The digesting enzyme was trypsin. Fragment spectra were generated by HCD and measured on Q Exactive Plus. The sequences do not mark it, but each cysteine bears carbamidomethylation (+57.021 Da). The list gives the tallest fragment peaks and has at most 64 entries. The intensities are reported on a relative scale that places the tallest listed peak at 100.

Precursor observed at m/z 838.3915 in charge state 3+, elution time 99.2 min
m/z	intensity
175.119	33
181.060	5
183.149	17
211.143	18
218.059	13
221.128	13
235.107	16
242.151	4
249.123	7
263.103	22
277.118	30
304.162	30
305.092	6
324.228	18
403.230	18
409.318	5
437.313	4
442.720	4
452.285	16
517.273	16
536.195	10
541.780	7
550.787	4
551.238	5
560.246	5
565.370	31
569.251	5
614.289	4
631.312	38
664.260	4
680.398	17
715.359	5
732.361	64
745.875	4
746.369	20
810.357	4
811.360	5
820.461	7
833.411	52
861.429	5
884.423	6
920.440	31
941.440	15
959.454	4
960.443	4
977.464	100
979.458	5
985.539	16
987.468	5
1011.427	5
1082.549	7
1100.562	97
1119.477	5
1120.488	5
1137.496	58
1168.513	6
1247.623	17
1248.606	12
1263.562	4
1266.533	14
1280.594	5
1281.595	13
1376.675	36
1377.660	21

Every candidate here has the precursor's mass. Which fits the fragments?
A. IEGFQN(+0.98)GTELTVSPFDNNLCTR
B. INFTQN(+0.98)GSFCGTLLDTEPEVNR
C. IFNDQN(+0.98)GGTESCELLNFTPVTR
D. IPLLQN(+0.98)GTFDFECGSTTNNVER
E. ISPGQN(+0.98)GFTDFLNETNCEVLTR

The answer is D, IPLLQN(+0.98)GTFDFECGSTTNNVER.

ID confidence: 0.98
Annotated peaks: {"y9": 977.464, "b10": 1100.562, "y6": 732.361, "y10": 1137.496, "y7": 833.411, "y5": 631.312, "b12": 1376.675, "y1": 175.119, "b5": 565.370, "y8": 920.440, "y2": 304.162, "int FE": 277.118, "int FD": 263.103, "b3": 324.228, "y3": 403.230, "b2": 211.143, "a2": 183.149, "b11": 1247.623, "b6": 680.398, "b9": 985.539, "int PLLQ": 452.285, "int FD-28": 235.107, "y4": 517.273, "y11": 1266.533, "int CG": 218.059, "int TF-28": 221.128, "int TF": 249.123, "b8-18": 820.461, "b10-18": 1082.549, "int CGS": 305.092, "y10-18 isotope": 1120.488, "a4": 409.318, "y10-18^2+": 560.246, "y10-18": 1119.477, "y10^2+": 569.251, "y9-17": 960.443, "b4": 437.313, "y9-18": 959.454, "y5-17": 614.289, "int LQ": 242.151}